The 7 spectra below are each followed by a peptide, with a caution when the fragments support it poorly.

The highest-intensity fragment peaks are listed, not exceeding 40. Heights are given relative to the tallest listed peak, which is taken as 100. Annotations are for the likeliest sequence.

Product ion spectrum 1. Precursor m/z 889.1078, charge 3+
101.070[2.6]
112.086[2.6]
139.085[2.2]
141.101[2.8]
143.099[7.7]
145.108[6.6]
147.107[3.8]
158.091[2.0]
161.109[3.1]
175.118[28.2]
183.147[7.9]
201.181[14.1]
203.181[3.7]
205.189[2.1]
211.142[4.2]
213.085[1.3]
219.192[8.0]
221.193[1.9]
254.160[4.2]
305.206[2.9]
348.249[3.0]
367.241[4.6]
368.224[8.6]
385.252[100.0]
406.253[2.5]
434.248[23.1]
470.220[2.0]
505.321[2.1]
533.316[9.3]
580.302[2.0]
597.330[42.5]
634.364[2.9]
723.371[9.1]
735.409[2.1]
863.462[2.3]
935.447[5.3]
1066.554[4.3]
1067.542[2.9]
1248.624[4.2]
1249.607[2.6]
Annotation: 175.118 -> y(1) +R; 385.252 -> y(3) +PL; 597.330 -> y(5) +PD; 1066.554 -> y(10); 434.248 -> b(1) +(itraq8)-E; 533.316 -> b(2) +V; 634.364 -> b(3) +T; 735.409 -> b(4) +T; 863.462 -> b(5) +Q; 158.091 -> y(1)-NH3; 367.241 -> y(3)-H2O; 368.224 -> y(3)-NH3; 580.302 -> y(5)-NH3; 1067.542 -> y(20)-H3PO4(2+); 1248.624 -> b(9)-H3PO4; 406.253 -> a(1); 505.321 -> a(2); 183.147 -> internal PI-CO; 211.142 -> internal PI; 213.085 -> internal DP; 254.160 -> internal PR; 470.220 -> internal PIGSD; 101.070 -> Imm-Q; 112.086 -> Imm-R-NH3
Best hit: (itraq8)-EVTTQTTNS(ph)PRPIGSDPDPLR
Probability correct: 0.60
Other candidates: (itraq8)-EVTTQT(ph)TNSPRPIGSDPDPLR (0.20); (itraq8)-EVTTQTT(ph)NSPRPIGSDPDPLR (0.15); (itraq8)-EVTTQTTNSPRPIGS(ph)DPDPLR (0.05)
Taxon: Drosophila melanogaster

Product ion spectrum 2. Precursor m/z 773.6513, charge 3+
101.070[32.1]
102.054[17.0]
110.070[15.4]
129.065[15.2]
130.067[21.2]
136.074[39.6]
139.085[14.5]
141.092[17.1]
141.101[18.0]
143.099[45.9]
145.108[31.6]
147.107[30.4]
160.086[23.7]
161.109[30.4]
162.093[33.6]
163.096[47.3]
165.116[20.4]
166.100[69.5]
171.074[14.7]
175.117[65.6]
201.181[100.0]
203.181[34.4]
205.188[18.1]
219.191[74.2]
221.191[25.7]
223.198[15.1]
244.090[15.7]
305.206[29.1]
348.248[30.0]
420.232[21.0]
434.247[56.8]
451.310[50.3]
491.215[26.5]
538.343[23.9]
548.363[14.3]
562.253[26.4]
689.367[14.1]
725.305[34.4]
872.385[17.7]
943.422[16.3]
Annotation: 175.117 -> y(1) +R; 491.215 -> y(5); 562.253 -> y(6) +A; 725.305 -> y(7) +Y; 872.385 -> y(8) +F; 943.422 -> y(9) +A; 434.247 -> b(1) +(itraq8)-E; 101.070 -> Imm-Q; 102.054 -> Imm-E; 136.074 -> Imm-Y
Best hit: (itraq8)-ESS(ph)SDDDQQAFYAGGSDR
Probability correct: 0.35
Other candidates: (itraq8)-ESSS(ph)DDDQQAFYAGGSDR (0.25); (itraq8)-ES(ph)SSDDDQQAFYAGGSDR (0.25)
Taxon: Drosophila melanogaster

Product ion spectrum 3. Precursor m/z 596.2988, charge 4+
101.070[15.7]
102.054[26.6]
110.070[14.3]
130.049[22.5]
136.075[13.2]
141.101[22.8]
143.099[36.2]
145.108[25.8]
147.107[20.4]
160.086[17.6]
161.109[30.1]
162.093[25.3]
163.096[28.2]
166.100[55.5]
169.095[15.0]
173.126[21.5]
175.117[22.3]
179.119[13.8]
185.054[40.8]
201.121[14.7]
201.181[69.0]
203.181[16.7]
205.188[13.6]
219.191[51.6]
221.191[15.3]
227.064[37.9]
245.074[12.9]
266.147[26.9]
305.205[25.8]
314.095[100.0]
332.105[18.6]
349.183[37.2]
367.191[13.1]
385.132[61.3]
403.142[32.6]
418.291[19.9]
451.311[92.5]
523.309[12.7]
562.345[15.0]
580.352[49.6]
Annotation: 451.311 -> y(1) +K(itraq8); 580.352 -> y(2) +E; 523.309 -> y(7)(2+); 130.049 -> b(1) +(ac)-S; 245.074 -> b(2) +D; 332.105 -> b(3) +S; 403.142 -> b(4) +A; 562.345 -> y(2)-H2O; 227.064 -> b(2)-H2O; 314.095 -> b(3)-H2O; 385.132 -> b(4)-H2O; 102.054 -> a(1); 141.101 -> internal AP-CO; 169.095 -> internal AP; 173.126 -> internal TV-CO; 201.121 -> internal TV; 266.147 -> internal APP; 367.191 -> internal PPAT
Best hit: (ac)-SDSAVATSAS(ph)PVAAPPATVEK(itraq8)
Probability correct: 0.65
Other candidates: (ac)-SDSAVATS(ph)ASPVAAPPATVEK(itraq8) (0.15); (ac)-SDSAVAT(ph)SASPVAAPPATVEK(itraq8) (0.10)

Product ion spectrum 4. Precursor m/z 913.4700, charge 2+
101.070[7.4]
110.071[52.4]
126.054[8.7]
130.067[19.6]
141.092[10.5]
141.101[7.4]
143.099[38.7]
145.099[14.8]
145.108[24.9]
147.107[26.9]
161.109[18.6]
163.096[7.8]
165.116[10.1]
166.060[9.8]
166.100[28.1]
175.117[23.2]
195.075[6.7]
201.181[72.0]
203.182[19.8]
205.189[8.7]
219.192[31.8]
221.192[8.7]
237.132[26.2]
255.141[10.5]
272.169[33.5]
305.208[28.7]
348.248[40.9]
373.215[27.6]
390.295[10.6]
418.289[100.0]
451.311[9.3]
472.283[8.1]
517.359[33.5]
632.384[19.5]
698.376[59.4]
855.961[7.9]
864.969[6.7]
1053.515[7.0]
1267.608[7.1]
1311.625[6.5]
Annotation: 175.117 -> y(1) +R; 272.169 -> y(2) +P; 373.215 -> y(3) +T; 472.283 -> y(4) +V; 698.376 -> y(6) +PE; 418.289 -> b(1) +(itraq8)-L; 517.359 -> b(2) +V; 255.141 -> y(2)-NH3; 390.295 -> a(1); 305.208 -> tag ion
Best hit: (itraq8)-LVNS(ph)AATSPEVTPR
Probability correct: 0.50
Other candidates: (itraq8)-LVNSAATS(ph)PEVTPR (0.40); (itraq8)-LVNSAAT(ph)SPEVTPR (0.05)

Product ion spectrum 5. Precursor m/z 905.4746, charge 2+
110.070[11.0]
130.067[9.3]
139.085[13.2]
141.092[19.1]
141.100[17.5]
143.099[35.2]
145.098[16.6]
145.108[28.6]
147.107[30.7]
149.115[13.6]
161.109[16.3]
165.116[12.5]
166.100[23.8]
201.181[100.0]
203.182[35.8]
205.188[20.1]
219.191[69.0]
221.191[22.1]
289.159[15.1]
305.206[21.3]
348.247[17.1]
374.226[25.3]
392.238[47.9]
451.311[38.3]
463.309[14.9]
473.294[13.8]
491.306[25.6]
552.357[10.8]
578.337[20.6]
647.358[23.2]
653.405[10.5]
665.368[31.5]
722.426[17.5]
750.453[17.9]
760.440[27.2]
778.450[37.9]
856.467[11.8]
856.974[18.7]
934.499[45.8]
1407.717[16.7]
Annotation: 451.311 -> y(1) +K(itraq8); 552.357 -> y(2) +T; 653.405 -> y(3) +T; 392.238 -> b(1) +(itraq8)-S; 491.306 -> b(2) +V; 578.337 -> b(3) +S; 665.368 -> b(4) +S; 778.450 -> b(5) +L; 722.426 -> y(4)-H3PO4; 934.499 -> y(6)-H3PO4; 473.294 -> b(2)-H2O; 647.358 -> b(4)-H2O; 760.440 -> b(5)-H2O; 463.309 -> a(2); 750.453 -> a(5); 305.206 -> tag ion
Best hit: (itraq8)-SVSSLPDS(ph)TTK(itraq8)
Probability correct: 0.99
Elemental formula: C60[13C]14H129N18[15N]2O29P; Intensity explained: 40%; Taxon: Drosophila melanogaster; Residues the ladder does not order: P6-S8

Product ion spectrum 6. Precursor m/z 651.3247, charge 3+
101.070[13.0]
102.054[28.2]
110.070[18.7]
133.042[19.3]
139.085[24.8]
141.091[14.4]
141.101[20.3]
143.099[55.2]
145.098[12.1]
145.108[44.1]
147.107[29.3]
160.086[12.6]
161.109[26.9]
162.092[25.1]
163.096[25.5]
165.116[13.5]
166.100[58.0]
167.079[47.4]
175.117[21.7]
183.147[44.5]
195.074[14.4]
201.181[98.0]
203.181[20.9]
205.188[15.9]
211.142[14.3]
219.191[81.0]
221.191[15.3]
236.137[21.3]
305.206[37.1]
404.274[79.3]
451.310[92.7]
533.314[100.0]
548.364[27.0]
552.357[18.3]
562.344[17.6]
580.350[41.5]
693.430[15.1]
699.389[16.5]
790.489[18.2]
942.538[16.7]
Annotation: 451.310 -> y(1) +K(itraq8); 580.350 -> y(2) +E; 693.430 -> y(3) +L; 790.489 -> y(4) +P; 404.274 -> b(1) +(itraq8)-V; 533.314 -> b(2) +E; 562.344 -> y(2)-H2O; 699.389 -> b(4)-H3PO4; 102.054 -> Imm-E; 305.206 -> tag ion
Best hit: (itraq8)-VEPS(ph)PST(ph)PLEK(itraq8)
Probability correct: 0.70
Other candidates: (itraq8)-VEPS(ph)PS(ph)TPLEK(itraq8) (0.25); (itraq8)-VEPSPS(ph)T(ph)PLEK(itraq8) (0.05)
Taxon: Drosophila melanogaster

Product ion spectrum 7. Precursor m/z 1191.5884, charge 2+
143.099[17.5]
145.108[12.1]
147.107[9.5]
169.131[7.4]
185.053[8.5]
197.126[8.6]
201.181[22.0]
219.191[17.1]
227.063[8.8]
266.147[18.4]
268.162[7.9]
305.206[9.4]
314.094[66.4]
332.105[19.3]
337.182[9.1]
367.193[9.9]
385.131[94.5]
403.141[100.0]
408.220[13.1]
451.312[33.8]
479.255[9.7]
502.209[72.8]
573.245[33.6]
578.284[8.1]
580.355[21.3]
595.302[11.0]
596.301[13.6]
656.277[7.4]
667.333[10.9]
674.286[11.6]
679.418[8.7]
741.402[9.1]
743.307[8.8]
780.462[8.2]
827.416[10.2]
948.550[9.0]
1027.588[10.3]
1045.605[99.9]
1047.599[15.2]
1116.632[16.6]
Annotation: 451.312 -> y(1) +K(itraq8); 580.355 -> y(2) +E; 679.418 -> y(3) +V; 780.462 -> y(4) +T; 948.550 -> y(6) +PA; 1045.605 -> y(7) +P; 1116.632 -> y(8) +A; 332.105 -> b(3) +(ac)-SDS; 403.141 -> b(4) +A; 502.209 -> b(5) +V; 573.245 -> b(6) +A; 674.286 -> b(7) +T; 1027.588 -> y(7)-H2O; 227.063 -> b(2)-H2O; 314.094 -> b(3)-H2O; 385.131 -> b(4)-H2O; 656.277 -> b(7)-H2O; 743.307 -> b(8)-H2O; 169.131 -> internal PV-CO; 197.126 -> internal PV; 266.147 -> internal APP; 268.162 -> internal PVA; 337.182 -> internal AAPP; 367.193 -> internal PPAT; 595.302 -> internal PPATVE; 305.206 -> tag ion
Best hit: (ac)-SDSAVATSAS(ph)PVAAPPATVEK(itraq8)
Probability correct: 0.85
Other candidates: (ac)-SDSAVATS(ph)ASPVAAPPATVEK(itraq8) (0.10)
Elemental formula: C92[13C]7H165N25[15N]O39P; Intensity explained: 80%; Residues the ladder does not order: S1-S3, S8-A13, P16-A17

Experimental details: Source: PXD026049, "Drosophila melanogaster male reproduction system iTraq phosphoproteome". The sample material stems from Drosophila melanogaster. The study asks how Wolbachia (wMel) infection changes the phosphoproteome of the male reproductive system of Drosophila melanogaster, in relation to spermatogenesis. Male reproductive systems from Wolbachia-infected flies and uninfected (Wolbachia-free) flies were compared in three biological replicates each using iTRAQ labelling and phosphopeptide enrichment. The sample: material: male reproductive system (testis, accessory gland, ejaculatory duct, ejaculatory bulb); extract: TiO2 phosphopeptide enrichment; mixed conditions: Wolbachia wMel-infected and uninfected males, 3 replicates each. Digestion enzyme: trypsin. MS instrument: Q Exactive HF | fragmentation: HCD.